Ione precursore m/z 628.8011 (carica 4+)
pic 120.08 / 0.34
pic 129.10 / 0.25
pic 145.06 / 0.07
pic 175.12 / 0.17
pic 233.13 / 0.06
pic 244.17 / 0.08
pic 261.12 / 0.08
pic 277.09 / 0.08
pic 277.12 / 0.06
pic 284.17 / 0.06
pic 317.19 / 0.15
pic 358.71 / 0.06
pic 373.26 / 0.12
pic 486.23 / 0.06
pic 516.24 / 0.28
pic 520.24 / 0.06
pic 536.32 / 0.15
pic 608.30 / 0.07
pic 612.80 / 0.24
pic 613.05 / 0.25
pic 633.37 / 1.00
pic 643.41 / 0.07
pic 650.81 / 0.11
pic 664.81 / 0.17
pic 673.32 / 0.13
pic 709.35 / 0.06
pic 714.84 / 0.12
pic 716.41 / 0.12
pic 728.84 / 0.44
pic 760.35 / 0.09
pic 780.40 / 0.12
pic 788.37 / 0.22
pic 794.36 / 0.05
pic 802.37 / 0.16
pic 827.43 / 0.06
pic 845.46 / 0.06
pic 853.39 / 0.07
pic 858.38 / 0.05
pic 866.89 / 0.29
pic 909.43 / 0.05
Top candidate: AC[Carbamidomethyl]REKDRDPEAQFEM[Oxidation]PYVVR
Reliability: high
Calculated monoisotopic mass: 2511.1635 Da
Source protein: Protein arginine N-methyltransferase 5 (PRMT5, O14744)
Neutral mass: 2511.175 Da
Interpreted peaks: 633.37 [y5]; 728.84 [b12++]; 120.08 [immonium F]; 866.89 [b14++]; 516.24 [b8++]; 613.05 [precursor-CH4SO++++ M+1]; 612.80 [precursor-CH4SO++++]; 175.12 [y1]; 664.81 [b11++]; 802.37 [b13++]; 536.32 [y4]; 317.19 [y5++]; 716.41 [y6-CH4SO]; 780.40 [y6]; 373.26 [y3]; 760.35 [b6]; 277.09 [internal EM[Oxidation]]; 261.12 [internal PY]; 233.13 [internal PY-CO]; 486.23 [b12+++]; 858.38 [b14-NH3++]

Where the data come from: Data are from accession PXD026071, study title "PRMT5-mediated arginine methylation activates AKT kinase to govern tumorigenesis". Source species: Homo sapiens. Proteins were digested with trypsin. Instrument and fragmentation method: Orbitrap Fusion Lumos, HCD.